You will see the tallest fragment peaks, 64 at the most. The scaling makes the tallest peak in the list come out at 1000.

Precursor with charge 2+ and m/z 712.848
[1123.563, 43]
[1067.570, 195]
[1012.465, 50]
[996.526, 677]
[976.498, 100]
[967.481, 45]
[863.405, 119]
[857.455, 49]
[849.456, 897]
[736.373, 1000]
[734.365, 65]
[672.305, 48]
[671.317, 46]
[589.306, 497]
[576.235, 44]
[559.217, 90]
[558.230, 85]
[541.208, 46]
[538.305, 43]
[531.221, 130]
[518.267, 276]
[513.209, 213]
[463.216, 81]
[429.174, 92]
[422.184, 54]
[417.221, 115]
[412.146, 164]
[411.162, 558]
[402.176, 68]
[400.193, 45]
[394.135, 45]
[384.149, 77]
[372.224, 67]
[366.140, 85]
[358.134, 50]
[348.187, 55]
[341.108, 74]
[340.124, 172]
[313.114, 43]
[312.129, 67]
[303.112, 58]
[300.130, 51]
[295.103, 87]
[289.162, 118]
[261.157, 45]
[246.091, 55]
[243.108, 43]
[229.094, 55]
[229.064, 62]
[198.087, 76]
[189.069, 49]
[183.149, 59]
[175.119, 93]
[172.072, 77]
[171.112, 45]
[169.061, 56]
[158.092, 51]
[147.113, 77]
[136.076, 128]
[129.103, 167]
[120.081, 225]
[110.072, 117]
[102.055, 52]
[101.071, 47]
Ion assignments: 101.071 [imm. Q] | 102.055 [a1] | 120.081 [imm. F] | 158.092 [y1-17] | 169.061 [b2-18] | 172.072 [int. GN] | 175.119 [y1] | 229.094 [int. GGN] | 243.108 [int. GNA] | 261.157 [int. FL] | 289.162 [y3] | 300.130 [int. GGNA] | 340.124 [b4-18] | 341.108 [b4-17] | 358.134 [b4] | 400.193 [y4-17] | 411.162 [b5-18] | 412.146 [b5-17] | 417.221 [y4] | 429.174 [b5] | 518.267 [y5] | 558.230 [b6-18] | 559.217 [b6-17] | 576.235 [b6] | 589.306 [y6] | 671.317 [b7-18] | 672.305 [b7-17] | 736.373 [y7] | 849.456 [y8] | 996.526 [y9] | 1067.570 [y10]
Top hit: EGGNAFLFATQGGR
Probability correct: 99%
Close rivals: none found
Calculated monoisotopic mass: 1423.6844 Da
Intensity explained: 71%
Bonds covered: 9 of 13
Order taken from the database: E1-N4

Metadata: Sample: Maribacter sp. MAR_2009_72. Sample conditions: strain: MAR_2009_72 (DSM 29384); material: cells; medium: HaHa_100V with 0.3 g/L casamino acids; treatment: galactose; dose: 2 g/L; time: harvest at OD600 0.25. Protease for the digest: trypsin. MS/MS on Q Exactive HF, fragmentation by HCD.